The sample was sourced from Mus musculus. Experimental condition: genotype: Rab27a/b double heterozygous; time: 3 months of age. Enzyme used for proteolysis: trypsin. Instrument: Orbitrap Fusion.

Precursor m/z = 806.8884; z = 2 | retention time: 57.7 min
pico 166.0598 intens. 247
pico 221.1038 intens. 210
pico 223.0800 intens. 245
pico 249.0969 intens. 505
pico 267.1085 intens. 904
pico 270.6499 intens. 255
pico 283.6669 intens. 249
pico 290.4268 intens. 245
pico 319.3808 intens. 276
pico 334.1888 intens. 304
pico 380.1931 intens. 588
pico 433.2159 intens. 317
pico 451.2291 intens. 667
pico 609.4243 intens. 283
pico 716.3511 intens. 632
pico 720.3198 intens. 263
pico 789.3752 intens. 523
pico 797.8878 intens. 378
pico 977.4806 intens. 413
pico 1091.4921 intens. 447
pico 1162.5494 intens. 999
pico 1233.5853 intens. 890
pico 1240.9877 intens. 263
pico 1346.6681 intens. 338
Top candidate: [+27.9949]-HTLAANFNPVSEER, strong, 85%
Modified residues: formylation on the N-terminus | Formula: C69H105N21O24 | Precursor error: -1.2 ppm | Backbone bonds with an ion: 5 of 13 | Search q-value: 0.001 | Protein: Cation-dependent mannose-6-phosphate receptor (M6pr, P24668) | Position in protein: 149-162 | Taxon: Mus musculus | Observed mass: 1611.762 Da | Residues the ladder does not order: A5-N8, P9-R14
What each peak is: 166.0598 = b1, 249.0969 = b2-H2O, 267.1085 = b2, 380.1931 = b3, 433.2159 = b4-H2O, 451.2291 = b4, 716.3511 = y6, 797.8878 = precursor-H2O^2+, 1162.5494 = y10, 1233.5853 = y11, 1346.6681 = y12